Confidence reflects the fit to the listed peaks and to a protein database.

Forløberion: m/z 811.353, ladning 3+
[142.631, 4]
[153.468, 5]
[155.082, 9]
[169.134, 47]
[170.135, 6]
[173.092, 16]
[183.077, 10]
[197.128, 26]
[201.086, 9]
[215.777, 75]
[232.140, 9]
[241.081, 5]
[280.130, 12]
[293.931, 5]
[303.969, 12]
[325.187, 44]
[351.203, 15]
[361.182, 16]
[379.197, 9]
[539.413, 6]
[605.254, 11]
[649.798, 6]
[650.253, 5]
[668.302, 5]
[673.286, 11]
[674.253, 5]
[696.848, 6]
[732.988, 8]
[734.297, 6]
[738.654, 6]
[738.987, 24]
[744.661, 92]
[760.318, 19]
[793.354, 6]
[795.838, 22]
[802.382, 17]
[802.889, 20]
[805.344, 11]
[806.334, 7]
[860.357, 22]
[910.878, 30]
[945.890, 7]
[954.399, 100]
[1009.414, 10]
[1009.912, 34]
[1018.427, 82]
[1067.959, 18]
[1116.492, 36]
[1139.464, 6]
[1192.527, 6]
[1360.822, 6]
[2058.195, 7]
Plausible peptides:
- EAPVQSTEAGRENEEAEEDEGR, 99%
Formula: C95H150N30O45
Calculated mass: 2431.0371 Da
Intensity explained: 70%
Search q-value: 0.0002
From protein: LRR binding FLII interacting protein 1 (LRRFIP1, A0A3Q1MHP5)
Measured neutral mass: 2431.037 Da
Residues whose order the peaks leave open: E1-A2, G10-A16, E18-D19, G21-R22
Peaks accounted for: 169.134 [internal-PV-CO], 170.135 [internal-PV-CO isotope], 173.092 [a2+], 183.077 [b2-H2O+], 197.128 [internal-PV], 201.086 [b2+], 232.140 [y2+], 280.130 [b3-H2O+], 325.187 [internal-PVQ], 361.182 [y3+], 379.197 [b4-H2O+], 605.254 [y5+], 734.297 [y6+], 744.661 [y20+++], 760.318 [y13++], 795.838 [y14++], 860.357 [y15++], 910.878 [y16++], 945.890 [y17-NH3++], 954.399 [y17++], 1009.414 [y18-H2O++], 1009.912 [y18-NH3++], 1018.427 [y18++], 1067.959 [y19++], 1116.492 [y20++]

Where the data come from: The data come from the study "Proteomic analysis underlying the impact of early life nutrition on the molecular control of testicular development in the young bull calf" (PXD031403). Origin (species): Bos taurus. The sample: material: testes parenchyma. The digestion used trypsin. Fragmentation was carried out by HCD, with Q Exactive as the instrument.